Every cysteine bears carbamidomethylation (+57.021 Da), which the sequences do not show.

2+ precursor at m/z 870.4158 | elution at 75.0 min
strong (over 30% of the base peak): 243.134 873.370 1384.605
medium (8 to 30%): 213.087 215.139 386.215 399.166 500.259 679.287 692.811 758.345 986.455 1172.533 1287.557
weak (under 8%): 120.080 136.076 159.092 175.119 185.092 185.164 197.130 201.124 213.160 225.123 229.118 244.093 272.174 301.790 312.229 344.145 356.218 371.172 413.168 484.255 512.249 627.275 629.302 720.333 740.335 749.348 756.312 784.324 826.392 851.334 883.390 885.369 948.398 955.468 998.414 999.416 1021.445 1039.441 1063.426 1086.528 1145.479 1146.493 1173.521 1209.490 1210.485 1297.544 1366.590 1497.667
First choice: ELIPDWLDEENPNR
Confidence: 99%
Modified residues: none
Molecular formula: C76H114N20O27
Mass error: +0.5 ppm
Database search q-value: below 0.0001
Species: Sordaria macrospora
Neutral mass: 1738.817 Da
Explained peaks:
- 159.09: immonium W
- 175.12: y1
- 185.09: internal-PD-CO
- 201.12: internal-LD-CO
- 213.09: internal-PD
- 215.14: a2
- 225.12: b2-H2O
- 229.12: internal-LD
- 243.13: b2
- 244.09: internal-EN
- 356.22: b3
- 386.22: y3
- 399.17: internal-PDW
- 500.26: y4
- 512.25: internal-IPDW
- 627.28: internal-PDWLD
- 629.30: y5
- 692.81: y11++
- 740.34: y6-H2O
- 749.35: y12++
- 758.35: y6
- 873.37: y7
- 986.46: y8
- 1172.53: y9
- 1287.56: y10
- 1366.59: y11-H2O
- 1384.61: y11

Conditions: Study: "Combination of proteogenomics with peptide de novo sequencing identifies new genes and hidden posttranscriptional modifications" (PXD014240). Sample origin: Sordaria macrospora. The peptides result from digestion with trypsin.